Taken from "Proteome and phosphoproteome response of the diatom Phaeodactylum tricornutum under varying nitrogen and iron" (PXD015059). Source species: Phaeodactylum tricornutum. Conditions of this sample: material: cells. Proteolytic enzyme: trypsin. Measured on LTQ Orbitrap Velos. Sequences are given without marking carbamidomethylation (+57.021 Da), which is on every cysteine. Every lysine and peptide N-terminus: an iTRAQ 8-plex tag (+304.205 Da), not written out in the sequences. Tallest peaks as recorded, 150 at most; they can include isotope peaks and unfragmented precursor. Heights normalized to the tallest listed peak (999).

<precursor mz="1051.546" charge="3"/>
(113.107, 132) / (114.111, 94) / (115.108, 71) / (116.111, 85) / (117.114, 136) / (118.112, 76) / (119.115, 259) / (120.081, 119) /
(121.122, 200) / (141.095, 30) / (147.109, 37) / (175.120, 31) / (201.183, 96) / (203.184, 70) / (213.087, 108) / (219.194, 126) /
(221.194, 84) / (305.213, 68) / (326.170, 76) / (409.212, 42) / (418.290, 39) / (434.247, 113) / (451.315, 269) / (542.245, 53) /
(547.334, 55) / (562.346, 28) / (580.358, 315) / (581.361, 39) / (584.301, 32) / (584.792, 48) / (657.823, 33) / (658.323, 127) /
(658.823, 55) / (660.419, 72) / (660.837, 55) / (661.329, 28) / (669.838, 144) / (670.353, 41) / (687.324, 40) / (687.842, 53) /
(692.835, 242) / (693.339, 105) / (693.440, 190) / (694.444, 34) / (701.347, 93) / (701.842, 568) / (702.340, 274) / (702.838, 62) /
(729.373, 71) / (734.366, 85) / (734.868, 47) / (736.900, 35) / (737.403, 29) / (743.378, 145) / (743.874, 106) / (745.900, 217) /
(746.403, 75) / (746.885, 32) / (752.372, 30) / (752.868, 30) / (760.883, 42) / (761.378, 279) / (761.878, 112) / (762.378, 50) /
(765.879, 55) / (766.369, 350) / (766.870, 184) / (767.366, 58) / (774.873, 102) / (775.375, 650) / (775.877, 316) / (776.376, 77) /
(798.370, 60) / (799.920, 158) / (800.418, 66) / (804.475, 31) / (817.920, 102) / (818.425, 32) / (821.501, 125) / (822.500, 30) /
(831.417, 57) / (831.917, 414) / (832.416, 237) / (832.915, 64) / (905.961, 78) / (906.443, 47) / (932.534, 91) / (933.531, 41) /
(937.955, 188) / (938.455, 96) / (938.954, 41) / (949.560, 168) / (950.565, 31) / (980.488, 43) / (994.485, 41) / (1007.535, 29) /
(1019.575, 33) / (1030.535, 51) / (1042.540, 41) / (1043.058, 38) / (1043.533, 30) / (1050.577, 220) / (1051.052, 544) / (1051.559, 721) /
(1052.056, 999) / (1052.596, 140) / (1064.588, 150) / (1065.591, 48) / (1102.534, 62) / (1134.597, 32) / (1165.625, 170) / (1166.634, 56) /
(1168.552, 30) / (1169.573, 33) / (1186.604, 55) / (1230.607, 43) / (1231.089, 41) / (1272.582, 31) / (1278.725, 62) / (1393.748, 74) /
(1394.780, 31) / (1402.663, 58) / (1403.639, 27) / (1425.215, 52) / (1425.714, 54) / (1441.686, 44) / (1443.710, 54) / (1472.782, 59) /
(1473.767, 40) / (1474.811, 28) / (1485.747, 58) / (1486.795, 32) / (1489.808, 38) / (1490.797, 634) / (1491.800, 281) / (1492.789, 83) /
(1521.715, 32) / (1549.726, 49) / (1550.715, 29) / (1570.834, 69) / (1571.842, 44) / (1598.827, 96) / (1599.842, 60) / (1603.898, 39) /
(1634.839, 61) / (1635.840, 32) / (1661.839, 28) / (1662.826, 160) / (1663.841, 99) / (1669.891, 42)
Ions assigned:
451.315,y1
580.358,y2
693.440,y3
821.501,y4
949.560,y5
1064.588,y6
1165.625,y7
1278.725,y8
1393.748,y9
1490.797,y10
745.900,y10^2
1603.898,y11
584.792,b7^2
658.323,b8^2
1402.663,b9
701.842,b9^2
1549.726,b10
775.375,b10^2
1662.826,b11
831.917,b11^2
937.955,b13^2
994.485,b14^2
1102.534,b16^2
1230.607,b18^2
562.346,y2-18
932.534,y5-17
1472.782,y10-18
1473.767,y10-17
736.900,y10-18^2
804.475,b4-18
692.835,b9-18^2
1485.747,b10-64
766.369,b10-18^2
1598.827,b11-64
1634.839,a11
213.087,internal-PD
326.170,internal-LPD
542.245,internal-PDLTD
305.213,tag ion
113.107,tag reporter
114.111,tag reporter
115.108,tag reporter
116.111,tag reporter
117.114,tag reporter
118.112,tag reporter
119.115,tag reporter
121.122,tag reporter
581.361,y2 isotope
658.823,b8^2 isotope
693.339,b9-18^2 isotope
694.444,y3 isotope
702.340,b9^2 isotope
702.838,b9^2 2nd isotope
737.403,y10-18^2 isotope
746.403,y10^2 isotope
766.870,b10-18^2 isotope
767.366,b10-18^2 2nd isotope
775.877,b10^2 isotope
776.376,b10^2 2nd isotope
822.500,y4 isotope
832.416,b11^2 isotope
832.915,b11^2 2nd isotope
933.531,y5-17 isotope
938.455,b13^2 isotope
938.954,b13^2 2nd isotope
950.565,y5 isotope
1065.591,y6 isotope
1166.634,y7 isotope
1491.800,y10 isotope
1599.842,b11-64 isotope
1635.840,a11 isotope
1663.841,b11 isotope
Hits:
  M[+15.9949]RLTQ[+0.9840]GCFSFLPDLTDQQIEK [more likely than not]
Observed mass: 3151.616 Da